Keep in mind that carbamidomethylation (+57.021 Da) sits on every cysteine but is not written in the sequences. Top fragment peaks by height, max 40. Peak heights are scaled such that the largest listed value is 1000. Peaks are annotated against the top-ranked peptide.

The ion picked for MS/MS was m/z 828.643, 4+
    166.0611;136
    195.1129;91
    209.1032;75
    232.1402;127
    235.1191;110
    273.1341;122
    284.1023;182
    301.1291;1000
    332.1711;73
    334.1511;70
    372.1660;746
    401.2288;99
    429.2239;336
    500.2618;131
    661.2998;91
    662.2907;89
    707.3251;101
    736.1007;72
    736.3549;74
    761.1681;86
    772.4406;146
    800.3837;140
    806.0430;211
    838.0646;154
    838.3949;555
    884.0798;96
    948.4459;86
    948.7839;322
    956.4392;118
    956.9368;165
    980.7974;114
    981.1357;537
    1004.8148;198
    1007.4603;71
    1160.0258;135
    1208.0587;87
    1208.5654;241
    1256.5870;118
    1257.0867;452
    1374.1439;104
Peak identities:
* 232.1402 = y2+ +GR
* 661.2998 = y7+
* 956.4392 = y17++
* 1208.0587 = y22++
* 1256.5870 = y23++ +P
* 838.0646 = y23+++
* 948.4459 = y26+++ +PPH
* 980.7974 = y27+++ +P
* 301.1291 = b2+ +YH
* 372.1660 = b3+ +A
* 800.3837 = b7+
* 273.1341 = a2+
* 332.1711 = PPH internal
* 429.2239 = PPPH internal
* 500.2618 = PPPAH internal
* 956.9368 = y17++ M+1
* 1208.5654 = y22++ M+1
Best match: YHAPPPHPPPAHTPHQHHQQQMVSGGNNGR (confidence 0.90)
Modifications: none
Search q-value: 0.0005
Measured neutral mass: 3310.543 Da

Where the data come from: The peptides result from digestion with trypsin. Run on Orbitrap Fusion.